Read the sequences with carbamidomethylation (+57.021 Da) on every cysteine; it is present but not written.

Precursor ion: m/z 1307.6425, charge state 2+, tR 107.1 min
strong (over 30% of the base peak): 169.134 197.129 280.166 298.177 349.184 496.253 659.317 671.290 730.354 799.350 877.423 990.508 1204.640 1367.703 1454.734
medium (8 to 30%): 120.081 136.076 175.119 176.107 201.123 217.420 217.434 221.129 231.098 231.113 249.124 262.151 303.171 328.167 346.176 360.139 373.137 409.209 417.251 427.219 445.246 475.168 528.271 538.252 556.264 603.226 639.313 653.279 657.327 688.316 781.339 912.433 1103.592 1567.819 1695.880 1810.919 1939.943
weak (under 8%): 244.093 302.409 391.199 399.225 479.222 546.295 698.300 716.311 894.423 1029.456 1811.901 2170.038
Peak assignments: F immonium 120.081, Y immonium 136.076, int. PV-CO 169.134, y(1) 175.119, int. PV 197.129, int. VT 201.123, a(2) 221.129, int. TE 231.098, b(2)-H2O 231.113, int. DQ 244.093, b(2) 249.124, y(2) 262.151, int. TPV-H2O 280.166, int. TPV 298.177, b(3)-H2O 328.167, b(3) 346.176, y(3) 349.184, int. TEE 360.139, int. EDQ 373.137, int. TPVT 399.225, a(4) 417.251, int. PVTE 427.219, b(4) 445.246, int. TEED 475.168, y(4)-NH3 479.222, y(4) 496.253, b(5) 546.295, int. PVTEE 556.264, b(6)-H2O 657.327, y(5) 659.317, int. PVTEED 671.290, y(6) 730.354, y(7) 877.423, y(8) 990.508, b(9)-H2O 1029.456, y(9) 1103.592, y(10) 1204.640, y(11) 1367.703, y(12) 1454.734, y(13) 1567.819, y(14) 1695.880, y(15) 1810.919, y(16) 1939.943, y(18) 2170.038
Proposed sequence: FTPVTEEDQISYTLLFAYFSSR 99%
Theoretical neutral mass: 2613.2639 Da
Backbone bonds with an ion: 20 of 21
From protein: PHD finger protein 3 (PHF3, Q92576)
Protein's organism: Homo sapiens
Neutral mass: 2613.270 Da
Order not shown by the fragments: F1-T2

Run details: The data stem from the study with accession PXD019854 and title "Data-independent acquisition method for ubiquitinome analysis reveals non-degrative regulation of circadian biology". The sample comes from Homo sapiens. Conditions of this sample: strain: U2OS; material: cells; treatment: MG132 (proteasome inhibitor); dose: 10 µM; time: 4 h; medium: DMEM with 10% fetal bovine serum; extract: diGly (K-ε-GG) antibody enrichment; fraction: pool P1. The peptides result from digestion with trypsin. Fragment spectra were generated by HCD and measured on Q Exactive.